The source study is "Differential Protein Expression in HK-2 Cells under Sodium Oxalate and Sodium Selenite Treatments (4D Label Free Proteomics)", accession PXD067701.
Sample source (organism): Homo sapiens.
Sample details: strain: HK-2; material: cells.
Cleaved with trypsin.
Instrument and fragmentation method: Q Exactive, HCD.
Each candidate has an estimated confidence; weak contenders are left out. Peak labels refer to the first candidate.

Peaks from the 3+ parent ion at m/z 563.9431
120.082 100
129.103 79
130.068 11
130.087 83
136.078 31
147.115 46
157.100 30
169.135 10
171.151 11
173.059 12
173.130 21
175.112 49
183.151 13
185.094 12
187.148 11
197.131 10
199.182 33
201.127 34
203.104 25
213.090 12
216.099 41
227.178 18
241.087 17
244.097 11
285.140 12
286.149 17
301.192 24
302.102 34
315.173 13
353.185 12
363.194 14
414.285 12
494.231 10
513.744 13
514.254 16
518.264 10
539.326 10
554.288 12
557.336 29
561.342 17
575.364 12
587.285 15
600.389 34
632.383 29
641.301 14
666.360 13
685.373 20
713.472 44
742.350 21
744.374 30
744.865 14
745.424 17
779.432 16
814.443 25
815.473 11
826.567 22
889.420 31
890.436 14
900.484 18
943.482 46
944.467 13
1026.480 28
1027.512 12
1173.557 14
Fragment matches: {"y1 +K": 147.115, "y3 +SE": 363.194, "y4 +M": 494.231, "y5 +F": 641.301, "y6 +T": 742.350, "y7 +F": 889.420, "y8 +H": 1026.480, "y8++": 513.744, "y9 +F": 1173.557, "y9++": 587.285, "b2 +TT": 203.104, "y1-H2O": 129.103, "y1-NH3": 130.087, "y2-NH3++": 130.068, "b2-H2O": 185.094, "a2": 175.112, "immonium F": 120.082}
What it could be:
- TTTNVFHFTFMSEK (99%)
Modified residues: none
Formula: C77H112N18O23S
Theoretical neutral mass: 1688.7868 Da
Explained intensity: 38%
Bond coverage: 9 of 13
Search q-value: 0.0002
Organism: Homo sapiens
Measured neutral mass: 1688.807 Da
Peptide ends: one end was not made by the enzyme